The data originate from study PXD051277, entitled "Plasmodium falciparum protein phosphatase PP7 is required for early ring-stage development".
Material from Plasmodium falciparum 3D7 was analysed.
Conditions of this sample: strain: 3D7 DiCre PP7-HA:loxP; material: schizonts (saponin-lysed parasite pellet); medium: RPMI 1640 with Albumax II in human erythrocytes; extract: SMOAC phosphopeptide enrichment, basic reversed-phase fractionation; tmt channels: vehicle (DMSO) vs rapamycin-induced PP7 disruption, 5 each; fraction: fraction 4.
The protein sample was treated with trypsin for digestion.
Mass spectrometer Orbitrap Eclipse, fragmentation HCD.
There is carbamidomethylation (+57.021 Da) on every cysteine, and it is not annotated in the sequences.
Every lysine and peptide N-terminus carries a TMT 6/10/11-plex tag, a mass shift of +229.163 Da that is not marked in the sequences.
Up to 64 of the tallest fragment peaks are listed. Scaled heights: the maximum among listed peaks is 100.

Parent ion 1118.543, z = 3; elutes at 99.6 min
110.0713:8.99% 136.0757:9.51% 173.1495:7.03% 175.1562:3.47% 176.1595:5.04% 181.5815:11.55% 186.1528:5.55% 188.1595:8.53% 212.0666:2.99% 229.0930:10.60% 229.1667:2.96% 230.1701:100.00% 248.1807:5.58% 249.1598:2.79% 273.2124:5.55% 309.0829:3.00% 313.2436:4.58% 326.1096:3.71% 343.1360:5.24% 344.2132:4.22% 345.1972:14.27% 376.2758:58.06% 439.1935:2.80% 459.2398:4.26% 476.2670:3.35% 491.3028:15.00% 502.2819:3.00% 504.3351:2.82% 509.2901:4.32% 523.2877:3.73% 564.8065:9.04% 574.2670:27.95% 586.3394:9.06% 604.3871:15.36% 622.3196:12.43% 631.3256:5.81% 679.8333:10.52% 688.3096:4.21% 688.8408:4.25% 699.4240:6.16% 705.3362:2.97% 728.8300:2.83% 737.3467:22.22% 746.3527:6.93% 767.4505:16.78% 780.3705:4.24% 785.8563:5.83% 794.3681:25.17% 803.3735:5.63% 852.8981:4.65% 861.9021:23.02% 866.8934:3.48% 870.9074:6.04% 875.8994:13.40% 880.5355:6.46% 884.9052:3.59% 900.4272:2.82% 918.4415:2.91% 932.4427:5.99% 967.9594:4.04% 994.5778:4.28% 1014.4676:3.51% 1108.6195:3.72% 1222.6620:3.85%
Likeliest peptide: DNDNKT[Phospho]DDDNYIAVNNNLYLDK
ID confidence: near certain
Theoretical neutral mass: 3352.6069 Da; Intensity explained: 66%; From protein: Guanine nucleotide-exchange factor SEC12 (PF3D7_1116400, Q8IIK2); Protein positions: 195-216
Peak assignments:
* 136.0757 = imm. Y
* 229.0930 = int(NN)
* 230.1701 = cleaved tag
* 343.1360 = int(NNN)
* 345.1972 = b1
* 376.2758 = y1
* 459.2398 = b2
* 491.3028 = y2
* 523.2877 = b5^2+
* 564.8065 = b6-H3PO4^2+
* 574.2670 = b3
* 604.3871 = y3
* 622.3196 = b7-H3PO4^2+
* 679.8333 = b8-H3PO4^2+
* 688.3096 = b4
* 737.3467 = b9-H3PO4^2+
* 767.4505 = y4
* 794.3681 = b10-H3PO4^2+
* 875.8994 = b11-H3PO4^2+
* 880.5355 = y5
* 932.4427 = b12-H3PO4^2+
* 967.9594 = b13-H3PO4^2+
* 994.5778 = y6
* 1108.6195 = y7
* 1222.6620 = y8